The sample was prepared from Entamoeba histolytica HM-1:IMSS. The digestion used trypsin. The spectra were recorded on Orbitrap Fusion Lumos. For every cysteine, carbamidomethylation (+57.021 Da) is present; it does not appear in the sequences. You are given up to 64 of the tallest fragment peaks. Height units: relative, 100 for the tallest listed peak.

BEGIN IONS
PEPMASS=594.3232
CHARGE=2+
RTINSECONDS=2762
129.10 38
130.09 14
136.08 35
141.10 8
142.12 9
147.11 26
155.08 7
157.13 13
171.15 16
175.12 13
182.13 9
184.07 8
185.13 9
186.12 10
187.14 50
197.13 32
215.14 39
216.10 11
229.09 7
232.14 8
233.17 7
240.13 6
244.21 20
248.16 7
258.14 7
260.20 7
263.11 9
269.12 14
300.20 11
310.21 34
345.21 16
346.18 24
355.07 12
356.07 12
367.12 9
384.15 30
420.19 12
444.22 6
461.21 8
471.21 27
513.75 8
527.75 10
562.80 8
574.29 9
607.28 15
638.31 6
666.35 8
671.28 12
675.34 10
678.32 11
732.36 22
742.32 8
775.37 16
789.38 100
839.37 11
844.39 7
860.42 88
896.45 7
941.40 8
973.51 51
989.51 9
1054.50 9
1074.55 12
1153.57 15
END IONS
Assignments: y1 (175.12), y2 (232.14), y3 (346.18), y4 (461.21), y5 (574.29), y6 (675.34), y7 (732.36), y8 (789.38), y9 (860.42), y10 (973.51), y11 (1074.55), b2 (215.14), b2-H2O (197.13), b3-H2O (310.21), a2 (187.14), LA-CO internal (157.13), LA internal (185.13), GGT internal (216.10)
Ranked matches:
- ITLAGGTIDNGR, probability 0.99
PTMs: none | Elemental formula: C49H86N16O18 | Theoretical neutral mass: 1186.6306 Da | Backbone bonds with an ion: 11 of 11 | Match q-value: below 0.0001 | Protein match: Protein phosphatase, putative (EHI_110320, C4LU84) | Organism: Entamoeba histolytica | Observed mass: 1186.632 Da | Order not fixed by the main ion series: none